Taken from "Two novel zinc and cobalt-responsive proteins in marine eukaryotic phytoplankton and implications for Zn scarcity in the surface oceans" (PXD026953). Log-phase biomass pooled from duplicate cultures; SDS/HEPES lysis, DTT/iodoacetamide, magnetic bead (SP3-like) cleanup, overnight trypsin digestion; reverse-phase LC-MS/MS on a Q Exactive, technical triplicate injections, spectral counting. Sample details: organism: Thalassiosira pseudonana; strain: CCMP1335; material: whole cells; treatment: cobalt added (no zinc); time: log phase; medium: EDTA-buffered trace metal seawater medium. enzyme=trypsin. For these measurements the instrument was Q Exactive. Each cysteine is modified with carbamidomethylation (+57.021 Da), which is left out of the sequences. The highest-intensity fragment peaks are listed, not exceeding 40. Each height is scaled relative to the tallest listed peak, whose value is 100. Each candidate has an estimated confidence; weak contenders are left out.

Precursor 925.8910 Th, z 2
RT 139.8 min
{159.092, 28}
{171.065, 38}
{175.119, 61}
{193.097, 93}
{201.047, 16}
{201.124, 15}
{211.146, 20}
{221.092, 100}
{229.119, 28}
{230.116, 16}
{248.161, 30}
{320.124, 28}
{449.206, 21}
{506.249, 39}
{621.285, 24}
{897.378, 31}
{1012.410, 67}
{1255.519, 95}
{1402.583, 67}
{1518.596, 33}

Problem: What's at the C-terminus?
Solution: Lysine (K)

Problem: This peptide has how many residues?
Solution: Its length is 15 residues.

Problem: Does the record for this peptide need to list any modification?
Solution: None.

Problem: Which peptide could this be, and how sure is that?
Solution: GYIDFGWDEFDEETK (confidence 0.99)

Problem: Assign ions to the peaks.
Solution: 159.09 is imm(W), 193.10 is a2, 201.12 is internal ID-28, 221.09 is b2, 229.12 is internal ID, 248.16 is y2, 320.12 is internal DFG, 449.21 is b4, 506.25 is y4, 621.29 is y5, 897.38 is y7, 1012.41 is y8, 1255.52 is y10, 1402.58 is y11

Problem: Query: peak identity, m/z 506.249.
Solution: At m/z 506.249 the ion is y4, which denotes the last 4 residues (EETK), charge 1+.

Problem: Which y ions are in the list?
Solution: y2, y4, y5, y7, y8, y10 and y11.

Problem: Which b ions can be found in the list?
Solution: b2 and b4.

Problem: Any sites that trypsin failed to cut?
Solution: No missed sites.